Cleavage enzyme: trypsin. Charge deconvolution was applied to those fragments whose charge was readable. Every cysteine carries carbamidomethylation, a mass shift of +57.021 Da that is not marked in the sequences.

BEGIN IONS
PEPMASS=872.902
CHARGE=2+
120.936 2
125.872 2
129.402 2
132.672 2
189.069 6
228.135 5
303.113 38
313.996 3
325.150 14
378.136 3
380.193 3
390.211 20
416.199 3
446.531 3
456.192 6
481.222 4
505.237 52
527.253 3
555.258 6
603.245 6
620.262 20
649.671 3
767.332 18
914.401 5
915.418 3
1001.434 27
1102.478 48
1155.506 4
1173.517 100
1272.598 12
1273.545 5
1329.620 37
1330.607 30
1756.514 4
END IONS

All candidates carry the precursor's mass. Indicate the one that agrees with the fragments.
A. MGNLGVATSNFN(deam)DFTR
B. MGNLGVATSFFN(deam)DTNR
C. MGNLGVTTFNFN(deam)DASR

B.

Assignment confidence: high, 98%
Ions assigned:
390.21	y(3)
505.24	y(4)
620.26	y(5)
767.33	y(6)
914.40	y(7)
1001.43	y(8)
1102.48	y(9)
1173.52	y(10)
1272.60	y(11)
1329.62	y(12)
189.07	b(2)
303.11	b(3)
416.20	b(4)
1155.51	y(10)-H2O
456.19	b(5)-NH3
555.26	b(6)-NH3
228.14	int(NL)